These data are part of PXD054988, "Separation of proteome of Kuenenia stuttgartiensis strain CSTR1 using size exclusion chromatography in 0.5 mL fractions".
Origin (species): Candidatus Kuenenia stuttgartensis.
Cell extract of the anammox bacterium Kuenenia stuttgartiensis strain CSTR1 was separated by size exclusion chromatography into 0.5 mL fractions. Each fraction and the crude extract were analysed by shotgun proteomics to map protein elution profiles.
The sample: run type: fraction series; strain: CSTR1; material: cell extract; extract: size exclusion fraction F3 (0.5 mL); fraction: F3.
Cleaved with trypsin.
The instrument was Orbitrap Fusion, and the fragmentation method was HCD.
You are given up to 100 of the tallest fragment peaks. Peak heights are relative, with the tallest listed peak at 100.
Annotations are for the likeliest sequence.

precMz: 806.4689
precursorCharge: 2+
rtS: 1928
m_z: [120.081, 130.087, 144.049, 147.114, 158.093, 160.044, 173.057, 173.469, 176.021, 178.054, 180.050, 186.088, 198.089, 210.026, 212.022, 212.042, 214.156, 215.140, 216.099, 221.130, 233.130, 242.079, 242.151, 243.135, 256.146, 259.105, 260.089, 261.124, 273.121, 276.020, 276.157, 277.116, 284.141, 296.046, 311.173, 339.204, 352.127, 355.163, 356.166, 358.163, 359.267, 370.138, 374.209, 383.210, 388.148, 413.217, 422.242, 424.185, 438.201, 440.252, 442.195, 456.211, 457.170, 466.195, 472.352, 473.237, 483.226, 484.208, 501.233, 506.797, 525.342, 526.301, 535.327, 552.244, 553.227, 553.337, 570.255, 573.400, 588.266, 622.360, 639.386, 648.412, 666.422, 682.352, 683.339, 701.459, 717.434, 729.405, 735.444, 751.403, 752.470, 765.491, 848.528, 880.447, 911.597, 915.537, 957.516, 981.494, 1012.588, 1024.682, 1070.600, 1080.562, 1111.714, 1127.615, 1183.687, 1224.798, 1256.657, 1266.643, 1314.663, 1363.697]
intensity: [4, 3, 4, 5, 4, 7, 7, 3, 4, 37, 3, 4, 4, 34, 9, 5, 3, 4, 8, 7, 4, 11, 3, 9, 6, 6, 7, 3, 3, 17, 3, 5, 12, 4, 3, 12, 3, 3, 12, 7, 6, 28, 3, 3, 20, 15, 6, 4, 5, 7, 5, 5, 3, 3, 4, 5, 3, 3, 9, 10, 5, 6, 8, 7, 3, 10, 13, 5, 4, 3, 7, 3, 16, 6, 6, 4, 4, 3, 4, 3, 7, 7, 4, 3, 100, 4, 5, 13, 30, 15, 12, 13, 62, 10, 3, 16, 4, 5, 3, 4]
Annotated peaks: y1 147.11 | y3 359.27 | y4 472.35 | y5 573.40 | y6 701.46 | y8 911.60 | y9 1024.68 | y10 1111.71 | y11 1224.80 | b2 173.06 | b3 260.09 | b4 388.15 | b5 501.23 | b6 588.27 | y1-NH3 130.09 | b3-H2O 242.08 | b4-H2O 370.14 | b5-H2O 483.23 | b5-NH3 484.21 | b6-H2O 570.26 | b7-H2O 683.34 | a5 473.24 | int. GSQ 273.12 | int. PLQ 339.20 | int. PLQT 440.25 | int. PLQTI 553.34 | int. PLQTIL 666.42
Rank 1: DGSQISIPLQTILVK (near certain, 99%)
Modifications: none
Chemical formula: C72H126N18O23
Precursor error: -0.7 ppm
Matched intensity: 44%
Backbone bonds with an ion: 11 of 14
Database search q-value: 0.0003
Precursor neutral mass: 1610.923 Da